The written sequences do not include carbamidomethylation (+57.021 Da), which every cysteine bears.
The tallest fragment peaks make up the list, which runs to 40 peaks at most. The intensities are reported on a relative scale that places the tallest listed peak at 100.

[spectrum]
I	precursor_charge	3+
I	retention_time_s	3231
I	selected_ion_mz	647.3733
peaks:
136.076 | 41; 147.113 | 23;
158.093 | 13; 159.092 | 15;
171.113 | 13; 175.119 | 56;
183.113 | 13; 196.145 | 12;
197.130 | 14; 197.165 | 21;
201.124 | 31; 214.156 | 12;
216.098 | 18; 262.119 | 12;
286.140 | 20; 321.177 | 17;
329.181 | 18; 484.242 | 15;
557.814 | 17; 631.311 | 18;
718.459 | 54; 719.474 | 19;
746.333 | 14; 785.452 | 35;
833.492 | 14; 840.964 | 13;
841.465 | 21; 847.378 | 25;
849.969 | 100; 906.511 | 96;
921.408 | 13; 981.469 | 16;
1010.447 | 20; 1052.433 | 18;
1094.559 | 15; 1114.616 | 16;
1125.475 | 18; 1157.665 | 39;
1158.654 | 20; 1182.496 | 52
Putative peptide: KLEQQRPVQDGLFILR, probability 90%
Modifications: none | Formula: C87H146N26O24 | Precursor error: -1.2 ppm | Intensity explained: 45% | Protein match: Signal transducer and activator of transcription (DPMN_153371, A0A9D4FPU1) | Taxon: Dreissena polymorpha | Observed mass: 1939.098 Da
Assignments: y1-NH3 158.093, y1 175.119, internal PV 197.130, y6 718.459, y13(2+) 785.452, y7 833.492, y14-H2O(2+) 840.964, y14-NH3(2+) 841.465, y14(2+) 849.969, y15(2+) 906.511, y10 1157.665
Probable co-eluting peptide: IGDYTDFYSSK [z=2] - y1 147.113, b2 171.113, b3 286.140, y3 321.177, y4 484.242, y5 631.311, y6 746.333, y7 847.378, y8 1010.447, y9 1125.475, y10 1182.496

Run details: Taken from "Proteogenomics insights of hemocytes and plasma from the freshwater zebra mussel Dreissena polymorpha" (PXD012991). The sample originates from Dreissena polymorpha. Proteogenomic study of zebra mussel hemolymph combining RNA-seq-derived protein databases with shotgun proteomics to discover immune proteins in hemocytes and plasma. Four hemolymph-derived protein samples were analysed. Proteins run briefly into SDS-PAGE, excised as a single band, trypsin digested; peptides analysed by LC-MS/MS on a Q Exactive HF. Enzyme used for proteolysis: trypsin.